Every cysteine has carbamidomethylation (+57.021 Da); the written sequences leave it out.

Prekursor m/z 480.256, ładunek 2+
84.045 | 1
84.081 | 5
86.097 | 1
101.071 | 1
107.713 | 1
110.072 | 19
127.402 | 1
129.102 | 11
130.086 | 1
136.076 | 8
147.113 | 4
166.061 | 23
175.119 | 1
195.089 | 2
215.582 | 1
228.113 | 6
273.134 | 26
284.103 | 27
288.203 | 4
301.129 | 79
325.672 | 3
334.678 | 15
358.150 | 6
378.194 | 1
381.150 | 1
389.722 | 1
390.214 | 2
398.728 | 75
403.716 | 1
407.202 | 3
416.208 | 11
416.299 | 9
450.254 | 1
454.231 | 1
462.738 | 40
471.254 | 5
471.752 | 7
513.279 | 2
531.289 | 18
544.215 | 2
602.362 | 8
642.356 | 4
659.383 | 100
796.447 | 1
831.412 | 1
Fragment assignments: 147.113 (y1), 416.299 (y3), 602.362 (y5), 659.383 (y6), 796.447 (y7), 398.728 (y7++), 301.129 (b2), 358.150 (b3), 544.215 (b5), 407.202 (b7++), 129.102 (y1-H2O), 130.086 (y1-NH3), 642.356 (y6-NH3), 389.722 (y7-H2O++), 390.214 (y7-NH3++), 273.134 (a2), 471.254 (parent-H2O++), 195.089 (HG internal), 381.150 (HGGE internal), 84.045 (E-H2O immonium), 84.081 (K-NH3 immonium), 86.097 (L/I immonium), 110.072 (H immonium), 136.076 (Y immonium)
Potential peptides:
1. YHGGELRK: 99%
Modified residues: none
Formula: C42H66N14O12
Calculated mass: 958.4985 Da
Backbone bonds with an ion: 5 of 7
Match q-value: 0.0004
Source protein: Cytochrome b-c1 complex subunit 2, mitochondrial (100124277, A0A7M6UFT2)
Neutral mass: 958.497 Da
Residues the ladder does not order: G4-E5, L6-R7

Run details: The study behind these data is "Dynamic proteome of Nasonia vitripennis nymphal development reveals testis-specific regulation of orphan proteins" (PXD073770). The biological source of the sample is Nasonia vitripennis. The proteins had been digested by trypsin. MS/MS acquired on Q Exactive HF.